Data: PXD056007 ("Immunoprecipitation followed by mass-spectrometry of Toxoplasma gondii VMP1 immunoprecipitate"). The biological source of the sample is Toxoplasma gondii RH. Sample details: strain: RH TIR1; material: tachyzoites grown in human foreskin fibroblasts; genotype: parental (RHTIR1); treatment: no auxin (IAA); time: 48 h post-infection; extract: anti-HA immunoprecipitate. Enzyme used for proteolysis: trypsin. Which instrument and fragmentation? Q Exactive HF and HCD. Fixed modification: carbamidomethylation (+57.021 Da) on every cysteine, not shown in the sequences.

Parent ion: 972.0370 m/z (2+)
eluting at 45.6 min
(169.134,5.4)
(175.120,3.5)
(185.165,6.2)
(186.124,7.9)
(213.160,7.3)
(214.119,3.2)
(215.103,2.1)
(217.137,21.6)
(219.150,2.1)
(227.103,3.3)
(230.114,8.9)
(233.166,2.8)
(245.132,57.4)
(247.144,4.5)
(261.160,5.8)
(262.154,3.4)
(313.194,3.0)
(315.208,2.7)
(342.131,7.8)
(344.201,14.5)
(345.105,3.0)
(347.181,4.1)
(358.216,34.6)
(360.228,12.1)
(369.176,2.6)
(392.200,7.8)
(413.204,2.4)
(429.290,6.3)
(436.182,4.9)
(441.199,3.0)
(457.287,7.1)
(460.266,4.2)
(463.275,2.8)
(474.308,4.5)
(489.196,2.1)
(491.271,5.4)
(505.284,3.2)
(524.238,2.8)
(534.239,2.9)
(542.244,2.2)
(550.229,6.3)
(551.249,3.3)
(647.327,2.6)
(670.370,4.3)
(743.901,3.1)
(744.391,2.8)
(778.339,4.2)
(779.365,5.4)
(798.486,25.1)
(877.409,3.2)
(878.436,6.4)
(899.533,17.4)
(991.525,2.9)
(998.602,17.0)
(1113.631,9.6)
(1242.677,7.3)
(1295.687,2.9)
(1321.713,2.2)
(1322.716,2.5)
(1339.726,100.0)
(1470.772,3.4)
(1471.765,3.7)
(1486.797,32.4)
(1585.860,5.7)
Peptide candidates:
- IMLVFPEDVTPQVLVSR: near certain
Calculated monoisotopic mass: 1942.0598 Da; Precursor mass error: -0.2 ppm; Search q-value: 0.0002; Source protein: Rhoptry kinase family protein ROP39 (BN1205_072800, V4Z9F7); Residues: 314-330; Protein's organism: Toxoplasma gondii; Precursor neutral mass: 1942.059 Da; Residues the ladder does not order: I1-M2, P11-V13, L14-V15
Assigned peaks:
175.120: y1+
185.165: internal-LV-CO
213.160: internal-LV
215.103: internal-DV
217.137: a2+
219.150: internal-VF-CO
227.103: internal-PE
245.132: b2+
247.144: internal-VF
262.154: y2+
342.131: internal-PED
344.201: internal-MLV
358.216: b3+
360.228: internal-LVF
413.204: internal-DVTP
429.290: a4+
441.199: internal-PEDV
457.287: b4+
474.308: y4+
489.196: internal-FPED
491.271: internal-MLVF
542.244: internal-PEDVT
670.370: y12++
743.901: y13++
798.486: y7+
899.533: y8+
998.602: y9+
1113.631: y10+
1242.677: y11+
1321.713: y12-H2O+
1322.716: y12-H2O+ isotope
1339.726: y12+
1486.797: y13+
1585.860: y14+